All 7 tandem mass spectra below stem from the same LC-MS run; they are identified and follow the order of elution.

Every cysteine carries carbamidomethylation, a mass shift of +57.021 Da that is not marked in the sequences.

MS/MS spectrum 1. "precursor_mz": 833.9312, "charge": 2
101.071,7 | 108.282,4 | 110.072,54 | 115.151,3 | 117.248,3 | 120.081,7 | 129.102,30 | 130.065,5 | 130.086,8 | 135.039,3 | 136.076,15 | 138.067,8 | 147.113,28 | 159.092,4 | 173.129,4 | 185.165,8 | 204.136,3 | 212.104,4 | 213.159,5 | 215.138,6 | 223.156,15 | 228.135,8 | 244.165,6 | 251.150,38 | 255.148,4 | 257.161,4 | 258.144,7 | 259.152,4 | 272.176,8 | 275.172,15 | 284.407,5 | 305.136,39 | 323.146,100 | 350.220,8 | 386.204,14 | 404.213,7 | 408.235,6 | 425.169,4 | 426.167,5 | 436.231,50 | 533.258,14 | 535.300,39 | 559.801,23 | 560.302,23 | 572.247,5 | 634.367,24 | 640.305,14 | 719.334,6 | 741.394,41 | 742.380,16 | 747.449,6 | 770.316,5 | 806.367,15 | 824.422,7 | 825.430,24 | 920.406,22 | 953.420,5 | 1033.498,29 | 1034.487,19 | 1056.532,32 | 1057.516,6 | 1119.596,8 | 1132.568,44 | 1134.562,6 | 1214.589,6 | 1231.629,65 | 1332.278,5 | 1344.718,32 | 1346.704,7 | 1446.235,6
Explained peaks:
y(1): 147.113
y(2): 275.172
y(3): 404.213
y(4): 533.258
y(5): 719.334
y(6): 806.367
y(7): 920.406
y(8): 1033.498
y(9): 1132.568
y(10): 1231.629
y(11): 1344.718
y(12)++: 741.394
b(3): 323.146
b(4): 436.231
b(5): 535.300
b(6): 634.367
b(7): 747.449
y(1)-H2O: 129.102
y(1)-NH3: 130.086
y(2)-H2O: 257.161
y(2)-NH3: 258.144
y(3)-H2O: 386.204
y(10)-NH3: 1214.589
b(3)-H2O: 305.136
a(4): 408.235
parent-NH3++: 825.430
int(LV-CO): 185.165
int(LV): 213.159
int(HL-CO): 223.156
int(IN): 228.135
int(HL): 251.150
int(HLV): 350.220
immonium Q: 101.071
immonium H: 110.072
immonium W: 159.092
Likeliest peptide: NAHLVVINSWEEQK
Posterior probability: 99%
Formula: C74H115N21O23
Calculated monoisotopic mass: 1665.8475 Da
Precursor error: +0.2 ppm
Matched intensity: 74%
Source protein: Asialoglycoprotein receptor 2 (ASGR2, P07307)

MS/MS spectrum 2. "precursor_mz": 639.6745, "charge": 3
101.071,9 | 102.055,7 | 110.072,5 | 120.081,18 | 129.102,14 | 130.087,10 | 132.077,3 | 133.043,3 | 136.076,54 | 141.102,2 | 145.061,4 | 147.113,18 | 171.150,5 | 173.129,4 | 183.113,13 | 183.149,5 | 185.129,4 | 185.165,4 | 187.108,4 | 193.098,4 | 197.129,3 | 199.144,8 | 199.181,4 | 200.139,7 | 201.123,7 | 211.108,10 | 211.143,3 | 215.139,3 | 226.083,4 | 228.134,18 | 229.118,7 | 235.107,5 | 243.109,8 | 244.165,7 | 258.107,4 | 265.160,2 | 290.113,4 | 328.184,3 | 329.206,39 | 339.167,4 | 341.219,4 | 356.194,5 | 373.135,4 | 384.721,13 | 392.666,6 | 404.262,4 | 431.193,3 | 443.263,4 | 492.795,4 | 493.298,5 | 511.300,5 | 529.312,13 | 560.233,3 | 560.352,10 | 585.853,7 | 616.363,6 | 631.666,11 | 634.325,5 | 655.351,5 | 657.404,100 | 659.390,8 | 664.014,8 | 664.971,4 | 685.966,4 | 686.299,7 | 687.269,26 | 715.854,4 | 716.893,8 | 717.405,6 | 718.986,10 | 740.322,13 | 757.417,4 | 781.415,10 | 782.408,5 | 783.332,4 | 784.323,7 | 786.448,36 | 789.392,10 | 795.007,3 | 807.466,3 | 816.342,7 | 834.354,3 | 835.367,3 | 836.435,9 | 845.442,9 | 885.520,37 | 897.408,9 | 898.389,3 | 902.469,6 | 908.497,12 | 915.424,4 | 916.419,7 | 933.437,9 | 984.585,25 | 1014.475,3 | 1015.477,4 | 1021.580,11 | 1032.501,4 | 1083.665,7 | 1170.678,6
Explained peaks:
y(1): 147.113
y(3): 404.262
y(5): 560.352
y(6): 657.404
y(6)++: 329.206
y(7): 786.448
y(8): 885.520
y(8)++: 443.263
y(9): 984.585
y(9)++: 492.795
y(10): 1083.665
y(11): 1170.678
y(11)++: 585.853
y(12)++: 659.390
y(13)++: 716.893
y(14)++: 781.415
y(15)++: 845.442
y(16)++: 902.469
b(2): 228.134
b(3): 356.194
b(7): 834.354
b(8): 933.437
b(9): 1032.501
y(1)-H2O: 129.102
y(1)-NH3: 130.087
y(7)-H2O++: 384.721
y(15)-H2O++: 836.435
b(2)-NH3: 211.108
b(3)-NH3: 339.167
b(7)-H2O: 816.342
b(8)-H2O: 915.424
b(9)-NH3: 1015.477
a(2): 200.139
int(VV-CO): 171.150
int(VT-CO): 173.129
int(VT-H2O): 183.113
int(SV): 187.108
int(VV): 199.144
int(VT): 201.123
int(VE): 229.118
int(FS): 235.107
int(NQ): 243.109
int(QE): 258.107
int(VVE): 328.184
int(QED): 373.135
int(PGVTR): 511.300
immonium Q: 101.071
immonium E: 102.055
immonium F: 120.081
y(9)++ isotope: 493.298
Likeliest peptide: LNQEDFSVVVEPGVTRK
Posterior probability: 99%
Formula: C84H137N23O28
Calculated monoisotopic mass: 1916.0003 Da
Precursor error: +0.7 ppm
Matched intensity: 63%
Source protein: Probable D-lactate dehydrogenase, mitochondrial (LDHD, Q86WU2)

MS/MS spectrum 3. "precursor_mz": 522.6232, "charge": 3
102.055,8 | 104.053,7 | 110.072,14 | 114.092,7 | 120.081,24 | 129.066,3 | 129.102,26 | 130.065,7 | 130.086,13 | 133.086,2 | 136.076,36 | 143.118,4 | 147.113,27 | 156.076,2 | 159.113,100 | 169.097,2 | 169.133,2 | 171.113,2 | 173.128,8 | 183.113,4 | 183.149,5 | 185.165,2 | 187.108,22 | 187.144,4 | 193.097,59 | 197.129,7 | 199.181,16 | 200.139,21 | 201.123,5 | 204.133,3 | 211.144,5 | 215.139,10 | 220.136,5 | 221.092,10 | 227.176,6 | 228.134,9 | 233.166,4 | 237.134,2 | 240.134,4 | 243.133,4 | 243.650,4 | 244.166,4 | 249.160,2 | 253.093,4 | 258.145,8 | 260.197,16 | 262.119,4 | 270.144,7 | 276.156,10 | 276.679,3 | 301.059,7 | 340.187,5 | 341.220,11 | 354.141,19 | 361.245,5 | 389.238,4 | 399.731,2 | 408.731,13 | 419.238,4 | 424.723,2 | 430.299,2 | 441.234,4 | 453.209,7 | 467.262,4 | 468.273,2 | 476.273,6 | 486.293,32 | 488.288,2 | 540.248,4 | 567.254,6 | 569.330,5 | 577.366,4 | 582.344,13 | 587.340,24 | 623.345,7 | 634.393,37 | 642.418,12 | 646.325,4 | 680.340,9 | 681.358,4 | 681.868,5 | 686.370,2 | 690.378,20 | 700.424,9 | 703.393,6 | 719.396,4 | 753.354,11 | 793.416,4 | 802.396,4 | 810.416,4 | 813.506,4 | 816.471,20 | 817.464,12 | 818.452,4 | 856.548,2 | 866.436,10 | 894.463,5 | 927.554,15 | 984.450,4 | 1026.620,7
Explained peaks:
y(1): 147.113
y(2): 276.156
y(3): 389.238
y(4): 486.293
y(4)++: 243.650
y(5): 587.340
y(6): 700.424
y(7): 813.506
y(8): 927.554
y(9): 1026.620
y(10)++: 582.344
y(12)++: 690.378
b(2): 187.108
b(7): 753.354
b(8): 866.436
y(1)-H2O: 129.102
y(1)-NH3: 130.086
y(2)-H2O: 258.145
y(5)-H2O: 569.330
y(12)-NH3++: 681.868
b(2)-H2O: 169.097
b(3)-H2O: 270.144
a(2): 159.113
int(PLE): 340.187
int(NLI): 341.220
int(TDH): 354.141
int(TPLE): 441.234
int(VTDH): 453.209
immonium E: 102.055
immonium H: 110.072
Likeliest peptide: SVTDHVNLITPLEK
Posterior probability: 99%
Formula: C69H116N18O23
Calculated monoisotopic mass: 1564.8461 Da
Precursor error: +1.1 ppm
Matched intensity: 46%
Source protein: Serum amyloid P-component (APCS, P02743)

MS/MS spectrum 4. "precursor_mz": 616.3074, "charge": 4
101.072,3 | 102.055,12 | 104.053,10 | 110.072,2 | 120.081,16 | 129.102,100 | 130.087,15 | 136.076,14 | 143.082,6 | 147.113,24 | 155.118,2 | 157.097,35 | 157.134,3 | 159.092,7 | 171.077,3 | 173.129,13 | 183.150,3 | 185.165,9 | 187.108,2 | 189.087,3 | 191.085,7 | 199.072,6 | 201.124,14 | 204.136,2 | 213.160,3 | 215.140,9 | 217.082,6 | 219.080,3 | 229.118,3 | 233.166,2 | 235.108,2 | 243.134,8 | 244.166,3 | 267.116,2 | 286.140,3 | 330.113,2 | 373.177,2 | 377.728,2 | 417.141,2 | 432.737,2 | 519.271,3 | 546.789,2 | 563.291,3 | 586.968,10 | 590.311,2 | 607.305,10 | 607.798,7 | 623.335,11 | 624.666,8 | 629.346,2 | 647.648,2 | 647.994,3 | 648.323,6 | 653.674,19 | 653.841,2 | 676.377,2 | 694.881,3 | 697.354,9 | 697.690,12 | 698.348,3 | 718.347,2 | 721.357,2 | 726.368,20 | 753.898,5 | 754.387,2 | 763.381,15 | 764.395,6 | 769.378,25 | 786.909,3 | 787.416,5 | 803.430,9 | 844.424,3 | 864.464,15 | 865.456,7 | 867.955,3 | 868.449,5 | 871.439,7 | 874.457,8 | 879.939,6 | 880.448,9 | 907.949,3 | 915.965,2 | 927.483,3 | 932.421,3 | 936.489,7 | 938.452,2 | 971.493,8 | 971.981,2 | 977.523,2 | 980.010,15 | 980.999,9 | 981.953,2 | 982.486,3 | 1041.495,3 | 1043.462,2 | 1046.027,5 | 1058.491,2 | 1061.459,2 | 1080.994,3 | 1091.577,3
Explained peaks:
y(1): 147.113
y(5): 676.377
y(7): 864.464
y(7)++: 432.737
y(9): 1091.577
y(11)++: 623.335
y(14)++: 786.909
y(15)++: 844.424
y(15)+++: 563.291
y(16)++: 879.939
y(16)+++: 586.968
y(17)++: 936.489
y(17)+++: 624.666
y(18)++: 980.010
y(18)+++: 653.674
y(19)+++: 697.354
y(20)+++: 726.368
y(21)+++: 769.378
b(2): 157.097
b(3): 286.140
b(4): 373.177
b(19)++: 971.981
b(19)+++: 648.323
y(1)-NH3: 130.087
y(16)-NH3++: 871.439
y(17)-H2O++: 927.483
y(18)-NH3++: 971.493
a(2): 129.102
int(TS-H2O): 171.077
int(SL-CO): 173.129
int(TS): 189.087
int(SM-CO): 191.085
int(ES-H2O): 199.072
int(SL): 201.124
int(IT): 215.140
int(ES): 217.082
int(SM): 219.080
int(VE): 229.118
immonium E: 102.055
immonium M: 104.053
y(19)+++ isotope: 697.690
y(16)++ isotope: 880.448
Likeliest peptide: GVESMSLADRGNPGNITSRLMEK
Posterior probability: 99%
Formula: C100H172N32O36S2
Calculated monoisotopic mass: 2461.2053 Da
Precursor error: -2.0 ppm
Matched intensity: 66%
Source protein: 3-ketoacyl-CoA thiolase, peroxisomal (ACAA1, P09110)

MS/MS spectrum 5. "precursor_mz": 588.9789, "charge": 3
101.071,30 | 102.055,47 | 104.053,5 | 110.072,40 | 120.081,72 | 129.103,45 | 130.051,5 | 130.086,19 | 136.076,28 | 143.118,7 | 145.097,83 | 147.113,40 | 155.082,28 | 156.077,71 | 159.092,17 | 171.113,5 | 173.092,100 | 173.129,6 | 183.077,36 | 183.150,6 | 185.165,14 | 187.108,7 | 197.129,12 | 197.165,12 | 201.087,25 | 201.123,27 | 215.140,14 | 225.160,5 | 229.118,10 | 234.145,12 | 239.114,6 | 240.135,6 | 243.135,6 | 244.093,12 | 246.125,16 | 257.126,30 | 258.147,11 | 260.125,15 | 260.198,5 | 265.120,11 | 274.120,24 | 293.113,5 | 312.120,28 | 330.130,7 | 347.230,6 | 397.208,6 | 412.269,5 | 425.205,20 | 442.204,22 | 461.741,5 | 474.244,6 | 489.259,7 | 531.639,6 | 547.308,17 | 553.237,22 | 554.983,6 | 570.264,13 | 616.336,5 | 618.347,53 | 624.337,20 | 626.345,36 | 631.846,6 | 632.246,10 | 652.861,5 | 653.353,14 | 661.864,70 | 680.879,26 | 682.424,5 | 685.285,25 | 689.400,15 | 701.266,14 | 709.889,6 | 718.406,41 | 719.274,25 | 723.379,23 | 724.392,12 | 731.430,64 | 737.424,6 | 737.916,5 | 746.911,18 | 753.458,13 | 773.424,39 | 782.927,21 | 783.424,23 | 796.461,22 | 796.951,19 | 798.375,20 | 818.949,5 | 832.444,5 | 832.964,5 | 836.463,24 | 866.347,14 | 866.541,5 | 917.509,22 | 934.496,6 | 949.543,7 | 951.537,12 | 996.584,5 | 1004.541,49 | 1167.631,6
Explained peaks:
y(1): 156.077
y(2): 257.126
y(4): 442.204
y(5): 570.264
y(6): 685.285
y(7): 798.375
y(11)++: 626.345
y(12)++: 661.864
y(13)++: 718.406
y(14)++: 782.927
b(2): 201.087
b(3): 330.130
y(2)-H2O: 239.114
y(5)-NH3: 553.237
y(12)-H2O++: 652.861
y(13)-NH3++: 709.889
b(2)-H2O: 183.077
b(3)-H2O: 312.120
b(4)-H2O: 425.205
b(7)-H2O: 723.379
b(8)-H2O: 836.463
b(9)-H2O: 949.543
a(1): 102.055
a(2): 173.092
int(LAAR): 412.269
immonium Q: 101.071
immonium H: 110.072
y(14)++ isotope: 783.424
Likeliest peptide: EAELAARILLDQGQTH
Posterior probability: 99%
Formula: C75H125N23O26
Calculated monoisotopic mass: 1763.9166 Da
Precursor error: -1.0 ppm
Matched intensity: 41%
Source protein: Protein NDRG2 (NDRG2, Q9UN36)

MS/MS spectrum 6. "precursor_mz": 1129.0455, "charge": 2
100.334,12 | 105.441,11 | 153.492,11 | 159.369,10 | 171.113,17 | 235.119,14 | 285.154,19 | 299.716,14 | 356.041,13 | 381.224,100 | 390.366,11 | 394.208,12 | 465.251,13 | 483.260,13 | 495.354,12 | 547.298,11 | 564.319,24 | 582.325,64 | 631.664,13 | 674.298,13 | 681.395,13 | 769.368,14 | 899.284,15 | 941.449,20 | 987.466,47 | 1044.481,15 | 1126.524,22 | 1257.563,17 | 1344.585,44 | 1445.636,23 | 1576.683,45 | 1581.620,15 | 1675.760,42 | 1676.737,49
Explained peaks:
y(3): 381.224
y(6): 769.368
y(8): 941.449
y(10): 1126.524
y(11): 1257.563
y(12): 1344.585
y(13): 1445.636
y(14): 1576.683
y(15): 1675.760
b(2): 171.113
b(3): 285.154
b(5): 483.260
b(6): 582.325
b(7): 681.395
b(5)-H2O: 465.251
b(6)-H2O: 564.319
int(PH): 235.119
Likeliest peptide: AVNPTVVMTSMGQATWSDPHK
Posterior probability: 99%
Formula: C97H153N27O31S2
Calculated monoisotopic mass: 2256.0667 Da
Precursor error: +4.3 ppm
Matched intensity: 64%
Source protein: L-xylulose reductase (DCXR, Q7Z4W1)

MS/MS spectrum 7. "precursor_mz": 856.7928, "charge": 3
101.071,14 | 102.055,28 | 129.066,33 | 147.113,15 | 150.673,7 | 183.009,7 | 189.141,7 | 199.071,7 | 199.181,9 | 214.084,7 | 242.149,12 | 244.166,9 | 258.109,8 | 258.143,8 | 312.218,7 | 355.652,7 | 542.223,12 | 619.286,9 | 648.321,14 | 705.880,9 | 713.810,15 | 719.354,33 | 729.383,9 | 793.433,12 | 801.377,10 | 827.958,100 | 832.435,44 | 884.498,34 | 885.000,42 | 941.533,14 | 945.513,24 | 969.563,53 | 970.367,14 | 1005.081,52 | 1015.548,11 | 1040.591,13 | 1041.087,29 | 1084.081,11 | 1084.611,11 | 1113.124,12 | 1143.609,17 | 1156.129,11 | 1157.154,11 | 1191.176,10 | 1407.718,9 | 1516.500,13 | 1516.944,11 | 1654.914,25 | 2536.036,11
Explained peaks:
y(1): 147.113
y(9): 1015.548
y(10): 1143.609
y(15): 1654.914
y(15)++: 827.958
y(16)++: 884.498
y(18)++: 969.563
y(19)++: 1005.081
y(20)++: 1040.591
y(23)++: 1156.129
b(2): 129.066
b(3): 258.109
b(10): 801.377
b(7)-H2O: 542.223
a(2): 101.071
int(LQ): 242.149
immonium E: 102.055
y(16)++ isotope: 885.000
y(20)++ isotope: 1041.087
Likeliest peptide: GAESGSAAGLLPTSILQSTERPAQVK
Posterior probability: 90%
Formula: C109H186N32O39
Calculated monoisotopic mass: 2567.3555 Da
Precursor error: +0.4 ppm
Matched intensity: 58%
Source protein: Sodium-dependent lysophosphatidylcholine symporter 1 (MFSD2A, Q8NA29)

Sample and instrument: Origin (species): Homo sapiens. Sample details: method: Q Exactive, LC-MS/MS. The technique used to fragment the peptides was HCD.